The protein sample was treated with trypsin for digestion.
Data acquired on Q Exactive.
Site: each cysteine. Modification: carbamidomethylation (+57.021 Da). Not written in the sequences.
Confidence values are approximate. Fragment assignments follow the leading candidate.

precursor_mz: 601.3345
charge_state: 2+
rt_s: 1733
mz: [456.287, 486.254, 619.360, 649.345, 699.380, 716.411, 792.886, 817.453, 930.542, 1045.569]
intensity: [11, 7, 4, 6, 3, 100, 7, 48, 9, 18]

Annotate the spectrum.
ion	m/z
y6	716.411
y7	817.453
y9	1045.569
y4	456.287
y8	930.542
b5	486.254
y5	619.360
y6-NH3	699.380

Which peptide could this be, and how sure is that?
1. GVDITPYPIAR (confident, 99%)

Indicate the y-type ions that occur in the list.
y4, y5, y6, y7, y8 and y9.

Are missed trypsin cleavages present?
Count: 0.

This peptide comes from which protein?
MD-2-related lipid recognition domain-containing protein / ML domain-containing protein (At3g11780, F4J7G5), residues 42 to 52; it is shared, with other genes numbering 2.

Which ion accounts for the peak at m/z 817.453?
Assignment for m/z 817.453: y7, i.e. the last 7 residues (TPYPIAR), charge 1+.